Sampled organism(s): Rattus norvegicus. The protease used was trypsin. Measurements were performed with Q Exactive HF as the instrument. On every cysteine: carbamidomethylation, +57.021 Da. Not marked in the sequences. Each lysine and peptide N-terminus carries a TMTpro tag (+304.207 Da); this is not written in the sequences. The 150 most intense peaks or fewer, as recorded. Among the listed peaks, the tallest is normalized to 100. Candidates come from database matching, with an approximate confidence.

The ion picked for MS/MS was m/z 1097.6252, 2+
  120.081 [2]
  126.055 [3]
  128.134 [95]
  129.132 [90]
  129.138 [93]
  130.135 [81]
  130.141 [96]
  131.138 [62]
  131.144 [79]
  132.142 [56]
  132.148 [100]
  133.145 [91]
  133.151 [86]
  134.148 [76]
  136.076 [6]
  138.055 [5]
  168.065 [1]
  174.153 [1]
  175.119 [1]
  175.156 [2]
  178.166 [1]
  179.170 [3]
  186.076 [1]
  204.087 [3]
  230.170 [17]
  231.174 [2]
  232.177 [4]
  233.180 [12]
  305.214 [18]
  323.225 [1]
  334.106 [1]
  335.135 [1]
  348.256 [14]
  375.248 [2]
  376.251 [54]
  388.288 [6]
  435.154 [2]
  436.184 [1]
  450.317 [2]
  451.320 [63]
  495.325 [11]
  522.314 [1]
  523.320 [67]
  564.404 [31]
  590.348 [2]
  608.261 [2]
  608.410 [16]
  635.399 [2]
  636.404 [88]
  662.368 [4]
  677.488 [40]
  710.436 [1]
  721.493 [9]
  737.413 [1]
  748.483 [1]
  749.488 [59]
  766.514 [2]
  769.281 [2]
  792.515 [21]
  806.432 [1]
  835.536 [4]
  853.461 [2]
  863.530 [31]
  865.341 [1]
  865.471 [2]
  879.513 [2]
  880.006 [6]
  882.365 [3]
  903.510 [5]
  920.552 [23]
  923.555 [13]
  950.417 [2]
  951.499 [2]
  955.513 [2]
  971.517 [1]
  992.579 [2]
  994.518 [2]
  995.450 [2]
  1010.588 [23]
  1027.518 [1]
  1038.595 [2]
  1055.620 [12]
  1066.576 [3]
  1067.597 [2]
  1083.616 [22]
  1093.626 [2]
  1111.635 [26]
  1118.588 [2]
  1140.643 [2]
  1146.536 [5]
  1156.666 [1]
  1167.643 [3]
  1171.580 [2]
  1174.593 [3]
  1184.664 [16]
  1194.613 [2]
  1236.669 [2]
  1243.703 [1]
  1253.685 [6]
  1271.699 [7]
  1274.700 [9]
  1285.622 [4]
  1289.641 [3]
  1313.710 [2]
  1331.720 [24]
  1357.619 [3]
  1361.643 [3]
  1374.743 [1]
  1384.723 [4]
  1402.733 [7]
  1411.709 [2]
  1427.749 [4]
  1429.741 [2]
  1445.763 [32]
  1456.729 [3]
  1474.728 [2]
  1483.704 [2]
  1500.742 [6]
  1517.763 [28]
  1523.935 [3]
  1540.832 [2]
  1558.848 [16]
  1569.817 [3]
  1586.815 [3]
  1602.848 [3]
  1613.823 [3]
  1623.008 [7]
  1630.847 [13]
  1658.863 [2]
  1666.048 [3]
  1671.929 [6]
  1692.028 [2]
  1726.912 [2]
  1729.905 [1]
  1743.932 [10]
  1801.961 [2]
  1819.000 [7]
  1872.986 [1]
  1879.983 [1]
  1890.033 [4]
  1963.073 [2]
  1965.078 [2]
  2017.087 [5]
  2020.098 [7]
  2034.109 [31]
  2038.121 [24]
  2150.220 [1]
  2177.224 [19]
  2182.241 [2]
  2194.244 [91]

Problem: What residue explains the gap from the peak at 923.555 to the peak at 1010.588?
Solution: Taking the difference yields 87.033, in agreement with serine (S), residue mass 87.032.

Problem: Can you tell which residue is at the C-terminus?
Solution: It is lysine (K).

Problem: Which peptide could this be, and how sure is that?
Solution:
1. AFLINGYTSMDLLK, probability 99%

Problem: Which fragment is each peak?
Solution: 120.081 (imm. F) | 128.134 (reporter) | 129.132 (reporter) | 129.138 (reporter) | 130.135 (reporter) | 130.141 (reporter) | 131.138 (reporter) | 131.144 (reporter) | 132.142 (reporter) | 132.148 (reporter) | 133.145 (reporter) | 133.151 (reporter) | 134.148 (reporter) | 136.076 (imm. Y) | 305.214 (tag ion) | 334.106 (internal SMD) | 335.135 (internal NGY) | 348.256 (a1) | 376.251 (b1) | 435.154 (internal TSMD) | 436.184 (internal NGYT) | 451.320 (y1) | 495.325 (a2) | 523.320 (b2) | 564.404 (y2) | 608.410 (a3) | 636.404 (b3) | 677.488 (y3) | 721.493 (a4) | 749.488 (b4) | 792.515 (y4) | 835.536 (a5) | 863.530 (b5) | 920.552 (b6) | 923.555 (y5) | 992.579 (y6-H2O) | 1010.588 (y6) | 1055.620 (a7) | 1083.616 (b7) | 1093.626 (y7-H2O) | 1111.635 (y7) | 1156.666 (a8) | 1167.643 (b8-NH3) | 1184.664 (b8) | 1243.703 (a9) | 1253.685 (b9-H2O) | 1271.699 (b9) | 1274.700 (y8) | 1313.710 (y9-H2O) | 1331.720 (y9) | 1374.743 (a10) | 1384.723 (b10-H2O) | 1402.733 (b10) | 1427.749 (y10-H2O) | 1445.763 (y10) | 1500.742 (b11-NH3) | 1517.763 (b11) | 1540.832 (y11-H2O) | 1558.848 (y11) | 1602.848 (a12) | 1613.823 (b12-NH3) | 1630.847 (b12) | 1671.929 (y12) | 1726.912 (b13-NH3) | 1743.932 (b13) | 1801.961 (y13-NH3) | 1819.000 (y13) | 2194.244 (prec)

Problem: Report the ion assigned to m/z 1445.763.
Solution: At m/z 1445.763 the ion is y10, which denotes the last 10 residues (NGYTSMDLLK), charge 1+.

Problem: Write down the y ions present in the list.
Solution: y1, y2, y3, y4, y5, y6, y7, y8, y9, y10, y11, y12 and y13.

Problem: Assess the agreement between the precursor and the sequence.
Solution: From the calculated m/z, 1097.6255, an error of -0.3 ppm follows.

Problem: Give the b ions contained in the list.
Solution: b1, b2, b3, b4, b5, b6, b7, b8, b9, b10, b11, b12 and b13.